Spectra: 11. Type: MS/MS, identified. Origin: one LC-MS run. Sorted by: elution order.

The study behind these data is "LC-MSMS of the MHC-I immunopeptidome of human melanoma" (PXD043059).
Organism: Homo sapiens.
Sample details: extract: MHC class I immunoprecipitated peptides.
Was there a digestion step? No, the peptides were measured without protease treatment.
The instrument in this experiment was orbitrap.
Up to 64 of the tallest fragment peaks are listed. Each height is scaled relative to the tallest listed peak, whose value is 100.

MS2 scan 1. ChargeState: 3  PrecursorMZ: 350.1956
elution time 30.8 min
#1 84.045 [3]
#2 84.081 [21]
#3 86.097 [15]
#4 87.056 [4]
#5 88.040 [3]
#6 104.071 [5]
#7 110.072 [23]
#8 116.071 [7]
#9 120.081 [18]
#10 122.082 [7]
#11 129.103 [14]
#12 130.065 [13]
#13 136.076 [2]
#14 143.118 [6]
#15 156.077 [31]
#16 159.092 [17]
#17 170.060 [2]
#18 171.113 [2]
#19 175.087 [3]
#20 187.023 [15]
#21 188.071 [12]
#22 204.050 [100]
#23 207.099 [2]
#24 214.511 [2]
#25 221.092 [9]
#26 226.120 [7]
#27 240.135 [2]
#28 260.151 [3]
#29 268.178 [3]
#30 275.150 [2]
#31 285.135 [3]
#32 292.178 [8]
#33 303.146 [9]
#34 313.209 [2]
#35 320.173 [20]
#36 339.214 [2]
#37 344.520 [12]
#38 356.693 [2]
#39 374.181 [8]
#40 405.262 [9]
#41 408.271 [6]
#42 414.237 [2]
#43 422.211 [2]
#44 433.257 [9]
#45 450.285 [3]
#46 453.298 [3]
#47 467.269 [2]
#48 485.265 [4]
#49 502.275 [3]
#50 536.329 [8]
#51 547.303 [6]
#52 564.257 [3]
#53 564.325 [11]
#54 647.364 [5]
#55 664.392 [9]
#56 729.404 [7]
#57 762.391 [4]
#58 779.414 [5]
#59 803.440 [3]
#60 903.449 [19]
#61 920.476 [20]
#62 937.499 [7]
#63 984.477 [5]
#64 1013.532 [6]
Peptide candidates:
1) RYLNKAFH (99%)
Annotated peaks: 156.08 is y1; 303.15 is y2; 374.18 is y3; 502.28 is y4; 729.40 is y6; 320.17 is b2; 433.26 is b3; 547.30 is b4; 285.14 is y2-H2O; 356.69 is y6-NH3^2; 292.18 is a2; 405.26 is a3; 344.52 is p-NH3^3; 84.08 is immonium K-NH3; 86.10 is immonium L/I; 87.06 is immonium N; 110.07 is immonium H; 120.08 is immonium F; 136.08 is immonium Y

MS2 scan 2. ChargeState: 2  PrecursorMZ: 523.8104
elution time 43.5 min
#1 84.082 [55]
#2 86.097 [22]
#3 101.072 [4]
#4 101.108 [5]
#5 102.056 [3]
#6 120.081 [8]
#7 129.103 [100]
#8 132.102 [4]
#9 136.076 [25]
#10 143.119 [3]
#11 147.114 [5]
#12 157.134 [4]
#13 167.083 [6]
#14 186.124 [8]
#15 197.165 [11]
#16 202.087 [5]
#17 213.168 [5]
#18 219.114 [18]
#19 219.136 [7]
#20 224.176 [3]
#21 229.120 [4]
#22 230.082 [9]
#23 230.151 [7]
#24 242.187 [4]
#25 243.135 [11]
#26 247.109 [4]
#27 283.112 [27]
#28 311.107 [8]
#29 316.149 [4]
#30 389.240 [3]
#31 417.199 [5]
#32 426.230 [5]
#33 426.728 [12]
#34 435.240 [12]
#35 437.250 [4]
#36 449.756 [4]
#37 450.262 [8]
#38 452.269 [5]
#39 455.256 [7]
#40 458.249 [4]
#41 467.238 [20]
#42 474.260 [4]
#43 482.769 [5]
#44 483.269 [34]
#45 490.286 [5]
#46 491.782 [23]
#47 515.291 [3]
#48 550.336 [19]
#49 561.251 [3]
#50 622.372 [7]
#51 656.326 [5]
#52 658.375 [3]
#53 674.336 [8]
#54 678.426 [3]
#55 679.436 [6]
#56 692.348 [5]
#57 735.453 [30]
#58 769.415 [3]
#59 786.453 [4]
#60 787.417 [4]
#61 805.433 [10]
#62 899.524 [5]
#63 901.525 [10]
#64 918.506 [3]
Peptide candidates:
1) KILSDTKEL (90%)
Annotated peaks: 132.10 is y1; 389.24 is y3; 490.29 is y4; 692.35 is y6; 805.43 is y7; 242.19 is b2; 658.38 is b6; 243.14 is y2-H2O; 674.34 is y6-H2O; 787.42 is y7-H2O; 224.18 is b2-H2O; 101.11 is a1; 515.29 is p-NH3^2; 84.08 is immonium K-NH3; 86.10 is immonium L/I; 102.06 is immonium E

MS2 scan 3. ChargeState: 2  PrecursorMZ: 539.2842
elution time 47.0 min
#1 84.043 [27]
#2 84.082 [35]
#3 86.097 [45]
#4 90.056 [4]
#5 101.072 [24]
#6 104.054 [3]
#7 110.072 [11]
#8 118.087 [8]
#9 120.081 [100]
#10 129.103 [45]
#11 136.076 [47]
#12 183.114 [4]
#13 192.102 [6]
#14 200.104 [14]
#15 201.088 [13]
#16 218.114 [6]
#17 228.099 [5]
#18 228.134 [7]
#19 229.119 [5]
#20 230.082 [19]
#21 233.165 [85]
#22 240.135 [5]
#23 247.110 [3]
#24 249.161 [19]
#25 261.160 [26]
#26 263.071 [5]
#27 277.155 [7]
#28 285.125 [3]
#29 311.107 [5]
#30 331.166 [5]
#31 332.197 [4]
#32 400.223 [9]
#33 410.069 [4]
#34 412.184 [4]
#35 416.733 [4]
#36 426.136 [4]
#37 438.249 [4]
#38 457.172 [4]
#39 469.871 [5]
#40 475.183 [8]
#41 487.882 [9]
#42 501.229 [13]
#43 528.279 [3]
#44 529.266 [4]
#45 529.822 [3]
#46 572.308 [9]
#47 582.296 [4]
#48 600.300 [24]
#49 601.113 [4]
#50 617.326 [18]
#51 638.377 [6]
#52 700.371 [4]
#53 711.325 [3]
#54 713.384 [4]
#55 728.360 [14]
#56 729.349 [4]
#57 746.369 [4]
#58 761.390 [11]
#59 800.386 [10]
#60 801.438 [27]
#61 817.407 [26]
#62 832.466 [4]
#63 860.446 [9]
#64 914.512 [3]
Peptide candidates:
1) FLAEKGDVQA (99%)
Annotated peaks: 90.06 is y1; 218.11 is y2; 617.33 is y6; 746.37 is y7; 817.41 is y8; 261.16 is b2; 332.20 is b3; 761.39 is b7; 860.45 is b8; 200.10 is y2-H2O; 201.09 is y2-NH3; 600.30 is y6-NH3; 728.36 is y7-H2O; 729.35 is y7-NH3; 800.39 is y8-NH3; 572.31 is b5-NH3; 233.17 is a2; 228.13 is internal VQ; 400.22 is internal KGDV; 84.04 is immonium E-H2O; 84.08 is immonium K-NH3; 86.10 is immonium L/I; 101.07 is immonium Q; 120.08 is immonium F

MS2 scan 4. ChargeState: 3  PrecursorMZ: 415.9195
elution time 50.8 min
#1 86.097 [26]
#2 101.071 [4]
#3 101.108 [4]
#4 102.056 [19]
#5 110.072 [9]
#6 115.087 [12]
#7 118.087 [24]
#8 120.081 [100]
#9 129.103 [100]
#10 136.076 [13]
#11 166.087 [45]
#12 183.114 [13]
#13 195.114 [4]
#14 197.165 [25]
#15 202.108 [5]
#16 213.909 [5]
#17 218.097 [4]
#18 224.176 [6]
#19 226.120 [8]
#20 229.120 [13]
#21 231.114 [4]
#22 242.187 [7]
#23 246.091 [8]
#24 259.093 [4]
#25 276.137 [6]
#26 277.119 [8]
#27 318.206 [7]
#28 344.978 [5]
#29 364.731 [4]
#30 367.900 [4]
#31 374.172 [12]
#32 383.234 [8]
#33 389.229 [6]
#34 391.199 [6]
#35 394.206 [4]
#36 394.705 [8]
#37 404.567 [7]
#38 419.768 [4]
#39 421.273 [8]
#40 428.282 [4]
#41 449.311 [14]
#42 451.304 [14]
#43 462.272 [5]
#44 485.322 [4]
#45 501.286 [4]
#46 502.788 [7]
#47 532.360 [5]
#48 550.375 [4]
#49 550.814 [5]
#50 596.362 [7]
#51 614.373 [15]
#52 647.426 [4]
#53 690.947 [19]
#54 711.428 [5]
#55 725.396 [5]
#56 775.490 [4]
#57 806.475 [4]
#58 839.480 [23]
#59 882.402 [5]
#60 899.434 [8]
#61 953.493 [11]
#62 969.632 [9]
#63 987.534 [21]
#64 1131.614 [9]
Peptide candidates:
1) KLPKM(+15.99)KLPQF (90%)
Annotated peaks: 166.09 is y1; 391.20 is y3; 502.79 is y8^2; 242.19 is b2; 614.37 is b5; 428.28 is b7^2; 276.14 is y2-H2O; 277.12 is y2-NH3; 374.17 is y3-NH3; 987.53 is y8-NH3; 550.81 is y9-NH3^2; 224.18 is b2-H2O; 550.38 is b5-CH4SO; 596.36 is b5-H2O; 419.77 is b7-NH3^2; 101.11 is a1; 501.29 is internal PKM(+15.99)K; 711.43 is internal PKM(+15.99)KLP; 86.10 is immonium L/I; 101.07 is immonium Q; 120.08 is immonium F

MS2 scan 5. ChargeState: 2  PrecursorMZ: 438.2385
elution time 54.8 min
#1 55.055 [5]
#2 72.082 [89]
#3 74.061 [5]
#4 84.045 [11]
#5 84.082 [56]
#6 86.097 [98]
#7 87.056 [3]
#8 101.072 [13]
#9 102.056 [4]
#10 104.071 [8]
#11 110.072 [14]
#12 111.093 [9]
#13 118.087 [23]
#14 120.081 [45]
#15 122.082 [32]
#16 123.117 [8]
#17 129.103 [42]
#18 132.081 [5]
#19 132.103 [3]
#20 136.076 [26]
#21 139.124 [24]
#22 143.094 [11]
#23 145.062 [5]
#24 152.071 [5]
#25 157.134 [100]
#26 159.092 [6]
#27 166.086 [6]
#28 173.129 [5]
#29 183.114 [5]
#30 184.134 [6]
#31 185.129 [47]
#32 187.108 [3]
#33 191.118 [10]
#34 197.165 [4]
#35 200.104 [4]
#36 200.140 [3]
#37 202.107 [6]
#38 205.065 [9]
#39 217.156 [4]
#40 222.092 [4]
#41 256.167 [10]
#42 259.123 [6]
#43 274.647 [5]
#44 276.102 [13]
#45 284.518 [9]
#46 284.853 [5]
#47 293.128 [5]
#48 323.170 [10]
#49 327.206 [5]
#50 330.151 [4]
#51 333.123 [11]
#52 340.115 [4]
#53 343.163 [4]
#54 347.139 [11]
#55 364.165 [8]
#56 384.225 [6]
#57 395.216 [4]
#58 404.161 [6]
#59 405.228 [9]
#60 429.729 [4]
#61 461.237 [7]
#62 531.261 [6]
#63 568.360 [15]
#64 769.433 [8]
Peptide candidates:
1) ALAAGM(+15.99)QVV (99%)
Annotated peaks: 118.09 is y1; 217.16 is y2; 185.13 is b2; 256.17 is b3; 327.21 is b4; 384.23 is b5; 531.26 is b6; 157.13 is a2; 429.73 is p-NH3^2; 200.10 is internal AAG; 205.07 is internal GM(+15.99); 276.10 is internal M(+15.99)Q; 333.12 is internal GM(+15.99)Q; 347.14 is internal AAGM(+15.99); 404.16 is internal AGM(+15.99)Q; 72.08 is immonium V; 84.05 is immonium Q-NH3; 86.10 is immonium L/I; 101.07 is immonium Q

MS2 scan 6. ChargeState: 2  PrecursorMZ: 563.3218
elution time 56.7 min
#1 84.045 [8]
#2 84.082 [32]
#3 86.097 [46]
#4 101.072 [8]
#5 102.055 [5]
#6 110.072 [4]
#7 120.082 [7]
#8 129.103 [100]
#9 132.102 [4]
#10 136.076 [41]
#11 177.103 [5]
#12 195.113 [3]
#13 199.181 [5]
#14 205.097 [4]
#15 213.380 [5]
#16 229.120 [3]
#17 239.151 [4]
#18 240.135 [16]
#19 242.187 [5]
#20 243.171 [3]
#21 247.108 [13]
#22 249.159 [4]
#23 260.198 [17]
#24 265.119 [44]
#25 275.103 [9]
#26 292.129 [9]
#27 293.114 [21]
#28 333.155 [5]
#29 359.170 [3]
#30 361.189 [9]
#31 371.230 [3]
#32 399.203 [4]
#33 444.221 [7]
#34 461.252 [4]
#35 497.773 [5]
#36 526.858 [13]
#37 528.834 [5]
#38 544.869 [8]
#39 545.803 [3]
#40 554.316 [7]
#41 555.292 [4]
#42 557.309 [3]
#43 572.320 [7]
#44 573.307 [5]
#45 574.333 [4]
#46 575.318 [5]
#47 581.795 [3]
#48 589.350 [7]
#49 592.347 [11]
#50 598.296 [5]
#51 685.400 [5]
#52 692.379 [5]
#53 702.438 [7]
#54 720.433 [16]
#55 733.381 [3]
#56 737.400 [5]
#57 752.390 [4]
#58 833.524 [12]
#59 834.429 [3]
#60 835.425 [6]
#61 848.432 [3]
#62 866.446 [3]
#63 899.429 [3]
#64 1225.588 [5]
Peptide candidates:
1) EYIKGFQKL (99%)
Annotated peaks: 132.10 is y1; 260.20 is y2; 592.35 is y5; 833.52 is y7; 293.11 is b2; 866.45 is b7; 497.77 is b8^2; 242.19 is y2-H2O; 243.17 is y2-NH3; 371.23 is y3-NH3; 575.32 is y5-NH3; 275.10 is b2-H2O; 573.31 is b5-H2O; 848.43 is b7-H2O; 102.06 is a1; 265.12 is a2; 554.32 is p-H2O^2; 177.10 is internal GF-CO; 205.10 is internal GF; 333.16 is internal GFQ; 461.25 is internal KGFQ; 84.05 is immonium E-H2O; 84.08 is immonium K-NH3; 86.10 is immonium L/I; 101.07 is immonium Q; 120.08 is immonium F; 136.08 is immonium Y

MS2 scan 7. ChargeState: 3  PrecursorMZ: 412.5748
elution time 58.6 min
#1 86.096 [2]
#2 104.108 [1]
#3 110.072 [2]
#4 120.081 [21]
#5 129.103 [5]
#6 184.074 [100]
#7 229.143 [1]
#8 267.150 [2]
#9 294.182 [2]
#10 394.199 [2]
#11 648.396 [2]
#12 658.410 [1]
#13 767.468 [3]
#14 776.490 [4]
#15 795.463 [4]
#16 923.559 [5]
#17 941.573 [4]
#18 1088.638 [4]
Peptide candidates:
1) FFIRQIHKF (90%)
Annotated peaks: 294.18 is y2; 941.57 is y7; 1088.64 is y8; 267.15 is a2; 86.10 is immonium L/I; 110.07 is immonium H; 120.08 is immonium F

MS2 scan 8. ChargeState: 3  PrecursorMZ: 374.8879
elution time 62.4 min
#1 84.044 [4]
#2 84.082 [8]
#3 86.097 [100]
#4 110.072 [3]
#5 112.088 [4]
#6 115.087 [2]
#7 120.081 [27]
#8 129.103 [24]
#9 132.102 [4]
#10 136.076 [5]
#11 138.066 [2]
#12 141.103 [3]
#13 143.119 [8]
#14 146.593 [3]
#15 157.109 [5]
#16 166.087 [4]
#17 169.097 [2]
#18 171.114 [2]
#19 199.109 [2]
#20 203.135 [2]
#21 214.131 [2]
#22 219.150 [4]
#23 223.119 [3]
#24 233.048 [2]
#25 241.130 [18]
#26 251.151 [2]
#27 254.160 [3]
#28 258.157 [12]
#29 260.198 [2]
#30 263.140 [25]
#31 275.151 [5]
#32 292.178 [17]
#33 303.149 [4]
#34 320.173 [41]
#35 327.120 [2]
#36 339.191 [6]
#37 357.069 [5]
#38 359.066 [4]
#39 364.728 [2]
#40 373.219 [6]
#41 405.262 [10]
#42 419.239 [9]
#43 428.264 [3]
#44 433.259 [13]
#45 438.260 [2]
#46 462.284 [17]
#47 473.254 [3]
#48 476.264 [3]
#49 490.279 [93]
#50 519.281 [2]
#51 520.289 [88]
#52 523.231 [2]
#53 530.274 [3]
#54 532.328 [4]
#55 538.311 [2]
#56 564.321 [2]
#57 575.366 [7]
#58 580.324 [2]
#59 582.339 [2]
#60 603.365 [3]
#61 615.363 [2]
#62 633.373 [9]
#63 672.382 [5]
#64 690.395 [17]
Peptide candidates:
1) RYLGITRPF (99%)
Annotated peaks: 166.09 is y1; 263.14 is y2; 419.24 is y3; 520.29 is y4; 633.37 is y5; 690.40 is y6; 320.17 is b2; 433.26 is b3; 490.28 is b4; 603.37 is b5; 615.36 is y5-H2O; 672.38 is y6-H2O; 303.15 is b2-NH3; 473.25 is b4-NH3; 292.18 is a2; 405.26 is a3; 462.28 is a4; 575.37 is a5; 143.12 is internal LG-CO; 171.11 is internal LG; 254.16 is internal RP; 258.16 is internal TR; 428.26 is internal GITR; 86.10 is immonium L/I; 112.09 is immonium R-NH3; 120.08 is immonium F; 136.08 is immonium Y

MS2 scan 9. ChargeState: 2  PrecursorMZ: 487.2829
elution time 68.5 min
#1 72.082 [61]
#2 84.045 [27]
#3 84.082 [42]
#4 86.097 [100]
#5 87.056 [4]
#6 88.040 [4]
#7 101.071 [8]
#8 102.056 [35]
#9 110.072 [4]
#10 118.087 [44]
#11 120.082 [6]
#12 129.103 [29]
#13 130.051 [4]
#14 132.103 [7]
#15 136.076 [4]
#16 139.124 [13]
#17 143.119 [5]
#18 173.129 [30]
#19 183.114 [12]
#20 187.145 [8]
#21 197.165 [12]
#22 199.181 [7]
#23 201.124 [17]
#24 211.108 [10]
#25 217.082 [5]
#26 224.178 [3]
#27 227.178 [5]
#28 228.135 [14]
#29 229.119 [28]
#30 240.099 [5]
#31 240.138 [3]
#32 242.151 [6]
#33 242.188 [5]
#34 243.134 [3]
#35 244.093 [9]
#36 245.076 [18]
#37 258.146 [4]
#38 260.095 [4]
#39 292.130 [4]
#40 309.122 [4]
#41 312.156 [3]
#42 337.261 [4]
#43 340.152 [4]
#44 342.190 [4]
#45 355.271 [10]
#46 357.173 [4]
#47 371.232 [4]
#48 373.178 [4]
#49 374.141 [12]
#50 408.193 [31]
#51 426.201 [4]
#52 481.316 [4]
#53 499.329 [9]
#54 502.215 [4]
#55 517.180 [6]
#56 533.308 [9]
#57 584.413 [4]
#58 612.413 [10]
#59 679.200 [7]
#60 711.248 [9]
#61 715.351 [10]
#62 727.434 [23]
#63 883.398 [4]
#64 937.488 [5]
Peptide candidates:
1) KLLGSLDEV (99%)
Annotated peaks: 118.09 is y1; 242.19 is b2; 355.27 is b3; 499.33 is b5; 612.41 is b6; 727.43 is b7; 229.12 is y2-H2O; 224.18 is b2-H2O; 337.26 is b3-H2O; 481.32 is b5-H2O; 584.41 is a6; 240.14 is internal LGS-H2O; 258.15 is internal LGS; 371.23 is internal LLGS; 72.08 is immonium V; 84.05 is immonium E-H2O; 84.08 is immonium K-NH3; 86.10 is immonium L/I; 88.04 is immonium D; 102.06 is immonium E

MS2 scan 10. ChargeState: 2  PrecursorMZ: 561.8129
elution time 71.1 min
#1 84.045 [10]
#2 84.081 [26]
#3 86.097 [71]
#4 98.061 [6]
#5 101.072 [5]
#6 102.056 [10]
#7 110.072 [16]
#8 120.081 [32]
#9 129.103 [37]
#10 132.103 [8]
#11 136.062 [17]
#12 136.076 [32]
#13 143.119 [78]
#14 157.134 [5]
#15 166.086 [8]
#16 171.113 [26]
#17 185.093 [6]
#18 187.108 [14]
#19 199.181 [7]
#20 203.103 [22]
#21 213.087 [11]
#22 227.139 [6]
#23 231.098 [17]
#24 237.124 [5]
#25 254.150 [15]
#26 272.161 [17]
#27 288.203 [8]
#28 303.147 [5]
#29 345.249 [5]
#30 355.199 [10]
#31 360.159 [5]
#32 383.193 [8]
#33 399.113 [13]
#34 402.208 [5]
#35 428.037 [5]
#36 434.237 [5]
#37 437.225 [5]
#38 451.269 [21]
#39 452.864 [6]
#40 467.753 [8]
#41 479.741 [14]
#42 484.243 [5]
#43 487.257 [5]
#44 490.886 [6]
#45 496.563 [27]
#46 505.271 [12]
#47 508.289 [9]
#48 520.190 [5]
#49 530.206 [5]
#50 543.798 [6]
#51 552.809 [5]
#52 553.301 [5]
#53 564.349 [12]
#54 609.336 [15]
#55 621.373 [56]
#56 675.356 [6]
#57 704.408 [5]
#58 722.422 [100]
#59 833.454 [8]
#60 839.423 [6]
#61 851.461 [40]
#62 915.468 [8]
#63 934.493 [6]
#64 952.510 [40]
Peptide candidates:
1) GLTETGLYRI (99%)
Annotated peaks: 132.10 is y1; 288.20 is y2; 451.27 is y3; 564.35 is y4; 621.37 is y5; 722.42 is y6; 851.46 is y7; 952.51 is y8; 171.11 is b2; 272.16 is b3; 434.24 is y3-NH3; 704.41 is y6-H2O; 833.45 is y7-H2O; 934.49 is y8-H2O; 467.75 is y8-H2O^2; 254.15 is b3-H2O; 383.19 is b4-H2O; 484.24 is b5-H2O; 487.26 is b9-H2O^2; 143.12 is a2; 552.81 is p-H2O^2; 553.30 is p-NH3^2; 203.10 is internal TE-CO; 213.09 is internal TE-H2O; 231.10 is internal TE; 84.05 is immonium E-H2O; 86.10 is immonium L/I; 102.06 is immonium E; 136.08 is immonium Y

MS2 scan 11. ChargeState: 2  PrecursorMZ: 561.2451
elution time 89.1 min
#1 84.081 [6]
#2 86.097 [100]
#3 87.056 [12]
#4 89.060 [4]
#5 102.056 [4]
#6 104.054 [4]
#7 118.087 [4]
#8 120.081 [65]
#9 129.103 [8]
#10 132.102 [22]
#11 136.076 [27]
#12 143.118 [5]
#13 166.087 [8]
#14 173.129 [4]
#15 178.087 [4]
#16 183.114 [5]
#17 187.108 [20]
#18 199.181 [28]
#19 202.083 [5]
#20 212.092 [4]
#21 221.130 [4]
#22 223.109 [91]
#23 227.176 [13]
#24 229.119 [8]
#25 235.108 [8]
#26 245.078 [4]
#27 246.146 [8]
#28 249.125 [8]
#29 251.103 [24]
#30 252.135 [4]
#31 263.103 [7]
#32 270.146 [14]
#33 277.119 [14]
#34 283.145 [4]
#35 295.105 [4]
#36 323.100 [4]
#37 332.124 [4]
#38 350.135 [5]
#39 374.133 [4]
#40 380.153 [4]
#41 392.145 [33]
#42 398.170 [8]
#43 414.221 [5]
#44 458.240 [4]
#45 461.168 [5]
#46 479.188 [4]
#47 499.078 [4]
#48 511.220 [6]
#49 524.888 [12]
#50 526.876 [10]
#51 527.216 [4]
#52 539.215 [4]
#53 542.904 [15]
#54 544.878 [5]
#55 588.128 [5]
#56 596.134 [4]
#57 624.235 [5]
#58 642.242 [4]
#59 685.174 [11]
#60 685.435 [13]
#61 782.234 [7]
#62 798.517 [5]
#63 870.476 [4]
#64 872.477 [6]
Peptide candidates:
1) SYFEDFSNI (99%)
Annotated peaks: 132.10 is y1; 246.15 is y2; 251.10 is b2; 398.17 is b3; 527.22 is b4; 642.24 is b5; 229.12 is y2-NH3; 624.24 is b5-H2O; 223.11 is a2; 202.08 is internal SN; 235.11 is internal FS; 245.08 is internal ED; 249.13 is internal FE-CO; 263.10 is internal DF; 277.12 is internal FE; 332.12 is internal DFS-H2O; 350.14 is internal DFS; 374.13 is internal FED-H2O; 392.15 is internal FED; 539.22 is internal FEDF; 86.10 is immonium L/I; 87.06 is immonium N; 102.06 is immonium E; 120.08 is immonium F; 136.08 is immonium Y